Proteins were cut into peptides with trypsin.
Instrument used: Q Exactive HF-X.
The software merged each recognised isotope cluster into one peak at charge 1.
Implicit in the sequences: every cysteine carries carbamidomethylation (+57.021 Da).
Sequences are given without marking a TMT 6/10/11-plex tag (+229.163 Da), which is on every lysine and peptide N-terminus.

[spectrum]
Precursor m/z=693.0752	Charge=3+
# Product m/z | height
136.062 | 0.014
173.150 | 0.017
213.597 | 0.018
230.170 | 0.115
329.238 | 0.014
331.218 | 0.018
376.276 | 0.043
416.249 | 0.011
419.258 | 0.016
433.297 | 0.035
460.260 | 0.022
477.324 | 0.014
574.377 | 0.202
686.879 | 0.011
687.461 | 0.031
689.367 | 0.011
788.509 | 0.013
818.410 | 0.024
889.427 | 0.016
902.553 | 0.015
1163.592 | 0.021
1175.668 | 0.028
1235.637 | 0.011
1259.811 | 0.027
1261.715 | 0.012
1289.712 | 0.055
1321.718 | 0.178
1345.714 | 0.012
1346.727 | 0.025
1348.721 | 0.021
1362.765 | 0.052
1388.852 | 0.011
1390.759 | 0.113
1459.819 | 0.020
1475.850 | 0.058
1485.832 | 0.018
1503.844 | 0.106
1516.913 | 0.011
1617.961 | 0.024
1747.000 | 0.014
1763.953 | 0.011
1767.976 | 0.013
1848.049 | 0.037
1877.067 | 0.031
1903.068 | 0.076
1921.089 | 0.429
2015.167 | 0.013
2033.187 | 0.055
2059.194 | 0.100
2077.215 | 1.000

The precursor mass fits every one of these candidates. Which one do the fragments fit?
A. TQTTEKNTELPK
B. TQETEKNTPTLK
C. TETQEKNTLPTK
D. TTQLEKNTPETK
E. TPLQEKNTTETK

C, namely TETQEKNTLPTK.

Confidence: 99%
Ions assigned:
376.276	y1
477.324	y2
574.377	y3
687.461	y4
788.509	y5
902.553	y6
1259.811	y7
1388.852	y8
1516.913	y9
1617.961	y10
1747.000	y11
331.218	b1
460.260	b2
689.367	b4
818.410	b5
1175.668	b6
1289.712	b7
1390.759	b8
1503.844	b9
686.879	b8-H2O²⁺
1485.832	b9-H2O
1261.715	a7
1362.765	a8
1475.850	a9
2077.215	parent
230.170	cleaved tag